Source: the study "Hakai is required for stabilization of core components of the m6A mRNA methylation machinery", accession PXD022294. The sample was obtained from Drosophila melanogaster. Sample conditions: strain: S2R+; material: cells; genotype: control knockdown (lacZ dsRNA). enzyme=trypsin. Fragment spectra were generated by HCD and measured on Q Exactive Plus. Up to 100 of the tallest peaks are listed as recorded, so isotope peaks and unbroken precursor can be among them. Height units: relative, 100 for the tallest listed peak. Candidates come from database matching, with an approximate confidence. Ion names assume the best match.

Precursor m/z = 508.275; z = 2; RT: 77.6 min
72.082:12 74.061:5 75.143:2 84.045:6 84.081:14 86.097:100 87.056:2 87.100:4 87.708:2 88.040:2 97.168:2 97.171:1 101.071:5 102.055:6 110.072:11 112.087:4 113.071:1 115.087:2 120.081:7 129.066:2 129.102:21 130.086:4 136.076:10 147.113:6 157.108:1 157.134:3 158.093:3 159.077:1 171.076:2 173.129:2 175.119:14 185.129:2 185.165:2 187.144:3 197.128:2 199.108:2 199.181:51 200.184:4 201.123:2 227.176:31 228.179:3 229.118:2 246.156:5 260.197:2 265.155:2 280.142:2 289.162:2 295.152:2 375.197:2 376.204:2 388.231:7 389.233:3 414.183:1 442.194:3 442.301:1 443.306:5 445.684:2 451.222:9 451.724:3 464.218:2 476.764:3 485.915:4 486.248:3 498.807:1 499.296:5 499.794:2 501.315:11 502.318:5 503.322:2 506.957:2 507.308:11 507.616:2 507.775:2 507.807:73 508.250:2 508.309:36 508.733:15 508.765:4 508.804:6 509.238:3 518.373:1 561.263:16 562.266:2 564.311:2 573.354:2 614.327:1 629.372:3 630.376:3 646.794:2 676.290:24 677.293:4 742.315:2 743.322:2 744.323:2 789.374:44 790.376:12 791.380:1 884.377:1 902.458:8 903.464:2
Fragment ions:
86.097 → immonium L/I
199.181 → a(2)
789.374 → y(7)
227.176 → b(2)
676.290 → y(6)
561.263 → y(5)
175.119 → y(1)
790.376 → y(7) isotope
902.458 → y(8)
84.045 → immonium E-H2O
102.055 → immonium E
246.156 → y(2)
677.293 → y(6) isotope
87.100 → immonium L/I isotope
200.184 → a(2) isotope
112.087 → immonium R-NH3
228.179 → b(2) isotope
158.093 → y(1)-NH3
201.123 → int(ID-CO)
229.118 → int(ID)
562.266 → y(5) isotope
375.197 → y(3)
88.040 → immonium D
903.464 → y(8) isotope
791.380 → y(7) 2nd isotope
157.108 → y(1)-H2O
Possible peptides:
  ILIDGEEAR [confident]
Modified residues: none; Molecular formula: C43H74N12O16; Calculated mass: 1014.5346 Da; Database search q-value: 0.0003; Source protein: LD37974p (PIG-U, Q9VLK0); Location: 414-422; Organism: Drosophila melanogaster; Neutral mass: 1014.535 Da; Residues the ladder does not order: G5-E6